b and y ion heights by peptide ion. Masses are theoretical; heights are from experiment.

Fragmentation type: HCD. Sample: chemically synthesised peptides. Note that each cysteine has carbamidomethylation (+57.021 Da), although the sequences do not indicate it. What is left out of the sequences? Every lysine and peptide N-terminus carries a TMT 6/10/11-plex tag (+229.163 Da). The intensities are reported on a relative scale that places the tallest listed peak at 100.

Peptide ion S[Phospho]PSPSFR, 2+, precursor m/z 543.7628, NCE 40
mz 175.119, y 80, label y1
mz 322.187, y 10, label y2
mz 397.169, y 60, label b1
mz 409.219, y 4, label y3
mz 506.272, y 52, label y4
mz 581.253, y 4, label b3
mz 593.304, y 13, label y5
mz 690.357, y 100, label y6
mz 765.338, y 3, label b5
mz 912.407, y 1, label b6

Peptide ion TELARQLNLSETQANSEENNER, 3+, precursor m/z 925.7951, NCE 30
mz 175.119, y 67, label y1
mz 400.745, y 33, label b5^2
mz 532.247, y 33, label y4
mz 578.338, y 33, label b8^2
mz 634.880, y 33, label b9^2
mz 661.290, y 33, label y5
mz 678.396, y 17, label b10^2
mz 742.917, y 83, label b11^2
mz 790.333, y 17, label y6
mz 793.441, y 50, label b12^2
mz 857.470, y 83, label b13^2
mz 877.365, y 33, label y7
mz 892.989, y 100, label b14^2
mz 950.010, y 67, label b15^2
mz 991.408, y 83, label y8
mz 993.526, y 33, label b16^2
mz 1058.048, y 33, label b17^2
mz 1062.445, y 83, label y9
mz 1122.569, y 50, label b18^2
mz 1158.562, y 33, label y20^2
mz 1179.590, y 17, label b19^2
mz 1190.503, y 33, label y10
mz 1223.084, y 33, label y21^2
mz 1291.551, y 67, label y11
mz 1301.133, y 67, label b21^2
mz 1420.594, y 17, label y12
mz 1507.625, y 17, label y13

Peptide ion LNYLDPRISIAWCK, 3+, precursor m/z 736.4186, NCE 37
mz 343.254, y 6, label b1
mz 376.276, y 5, label y1
mz 457.297, y 3, label b2
mz 536.306, y 3, label y2
mz 620.361, y 4, label b3
mz 680.392, y 100, label y9^2
mz 722.386, y 3, label y3
mz 793.423, y 4, label y4
mz 848.472, y 45, label b5
mz 993.539, y 2, label y6
mz 1106.623, y 2, label y7

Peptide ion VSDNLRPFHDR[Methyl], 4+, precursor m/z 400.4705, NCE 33
mz 189.135, y 100, label y1
mz 221.114, y 24, label y3^2
mz 294.648, y 5, label y4^2
mz 304.162, y 71, label y2
mz 318.847, y 12, label y7^3
mz 329.239, y 53, label b1
mz 343.174, y 17, label y5^2
mz 416.271, y 31, label b2
mz 421.225, y 21, label y6^2
mz 441.220, y 40, label y3
mz 457.766, y 35, label b6^2
mz 477.767, y 32, label y7^2
mz 506.293, y 11, label b7^2
mz 531.298, y 58, label b3
mz 534.789, y 32, label y8^2
mz 579.827, y 34, label b8^2
mz 592.302, y 12, label y9^2
mz 635.818, y 18, label y10^2
mz 645.341, y 20, label b4
mz 685.342, y 28, label y5

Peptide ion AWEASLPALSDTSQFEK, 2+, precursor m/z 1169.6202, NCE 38
mz 301.207, y 79, label b1
mz 376.276, y 60, label y1
mz 487.287, y 40, label b2
mz 505.318, y 28, label y2
mz 616.329, y 78, label b3
mz 652.387, y 28, label y3
mz 687.366, y 60, label b4
mz 726.383, y 1, label y11^2
mz 774.398, y 100, label b5
mz 780.445, y 11, label y4
mz 867.477, y 13, label y5
mz 887.482, y 34, label b6
mz 968.525, y 22, label y6
mz 984.535, y 3, label b7
mz 1055.572, y 7, label b8
mz 1083.552, y 6, label y7
mz 1168.656, y 3, label b9
mz 1170.584, y 22, label y8
mz 1283.668, y 4, label y9
mz 1354.705, y 2, label y10
mz 1370.715, y 2, label b11
mz 1451.758, y 21, label y11
mz 1564.842, y 1, label y12
mz 1651.874, y 2, label y13

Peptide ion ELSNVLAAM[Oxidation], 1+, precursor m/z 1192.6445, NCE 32
mz 166.053, y 1, label y1
mz 237.090, y 2, label y2
mz 308.127, y 1, label y3
mz 359.213, y 19, label b1
mz 421.212, y 2, label y4
mz 472.297, y 19, label b2
mz 559.329, y 19, label b3
mz 673.372, y 79, label b4
mz 772.440, y 100, label b5
mz 885.524, y 85, label b6
mz 956.561, y 62, label b7
mz 1027.599, y 27, label b8

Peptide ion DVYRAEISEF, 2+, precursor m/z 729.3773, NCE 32
mz 166.086, y 15, label y1
mz 295.129, y 3, label y2
mz 345.197, y 34, label b1
mz 382.161, y 5, label y3
mz 417.737, y 7, label b5^2
mz 444.266, y 16, label b2
mz 482.258, y 55, label b6^2
mz 495.245, y 2, label y4
mz 538.801, y 19, label b7^2
mz 582.317, y 25, label b8^2
mz 607.329, y 12, label b3
mz 646.838, y 100, label b9^2
mz 763.430, y 3, label b4
mz 834.467, y 2, label b5
mz 851.426, y 4, label y7
mz 963.510, y 10, label b6
mz 1014.489, y 11, label y8
mz 1076.594, y 7, label b7
mz 1113.557, y 34, label y9
mz 1163.626, y 5, label b8

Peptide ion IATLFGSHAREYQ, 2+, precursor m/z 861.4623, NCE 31
mz 147.076, y 25, label y1
mz 343.254, y 94, label b1
mz 414.291, y 59, label b2
mz 515.339, y 47, label b3
mz 528.806, y 14, label b8^2
mz 564.324, y 7, label b9^2
mz 595.283, y 9, label y4
mz 628.423, y 46, label b4
mz 642.375, y 20, label b10^2
mz 666.321, y 13, label y5
mz 706.896, y 43, label b11^2
mz 775.492, y 30, label b5
mz 788.428, y 100, label b12^2
mz 803.379, y 10, label y6
mz 832.513, y 8, label b6
mz 890.411, y 11, label y7
mz 919.545, y 13, label b7
mz 947.433, y 40, label y8
mz 1056.604, y 8, label b8
mz 1094.501, y 50, label y9
mz 1127.641, y 7, label b9
mz 1207.585, y 23, label y10
mz 1308.633, y 37, label y11
mz 1379.670, y 78, label y12

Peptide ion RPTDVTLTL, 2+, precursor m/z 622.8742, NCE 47
mz 132.102, y 8, label y1
mz 233.150, y 12, label y2
mz 350.203, y 100, label b4^2
mz 386.271, y 12, label b1
mz 399.737, y 8, label b5^2
mz 450.261, y 8, label b6^2
mz 506.803, y 1, label b7^2
mz 584.372, y 1, label b3
mz 699.399, y 16, label b4
mz 798.467, y 3, label b5
mz 899.515, y 2, label b6

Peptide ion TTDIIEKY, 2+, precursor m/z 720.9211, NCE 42
mz 331.218, y 10, label b1
mz 432.266, y 6, label b2
mz 539.339, y 22, label y2
mz 547.292, y 100, label b3
mz 630.384, y 3, label b7^2
mz 660.377, y 36, label b4
mz 668.382, y 18, label y3
mz 773.461, y 22, label b5
mz 781.466, y 13, label y4
mz 894.550, y 14, label y5
mz 902.503, y 18, label b6
mz 1009.577, y 4, label y6
mz 1110.624, y 4, label y7

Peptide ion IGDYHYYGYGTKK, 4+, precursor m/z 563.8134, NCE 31
mz 343.254, y 1, label b1
mz 367.270, y 1, label y2^2
mz 376.276, y 3, label y1
mz 408.216, y 57, label b5^2
mz 417.794, y 2, label y3^2
mz 446.305, y 11, label y4^2
mz 489.748, y 23, label b6^2
mz 515.303, y 53, label b3
mz 525.629, y 10, label y9^3
mz 527.837, y 13, label y5^2
mz 556.347, y 67, label y6^2
mz 571.279, y 7, label b7^2
mz 579.984, y 27, label y10^3
mz 599.790, y 4, label b8^2
mz 637.879, y 100, label y7^2
mz 678.366, y 47, label b4
mz 719.411, y 73, label y8^2
mz 787.940, y 1, label y9^2
mz 815.425, y 13, label b5

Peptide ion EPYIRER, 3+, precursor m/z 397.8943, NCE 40
mz 175.119, y 52, label y1
mz 230.635, y 1, label y3^2
mz 287.177, y 3, label y4^2
mz 304.162, y 16, label y2
mz 359.213, y 100, label b1
mz 368.709, y 4, label y5^2
mz 417.235, y 44, label y6^2
mz 444.761, y 1, label b5^2
mz 456.266, y 31, label b2
mz 460.263, y 2, label y3
mz 573.347, y 4, label y4
mz 619.329, y 18, label b3
mz 732.413, y 2, label b4
mz 736.410, y 3, label y5
mz 833.463, y 4, label y6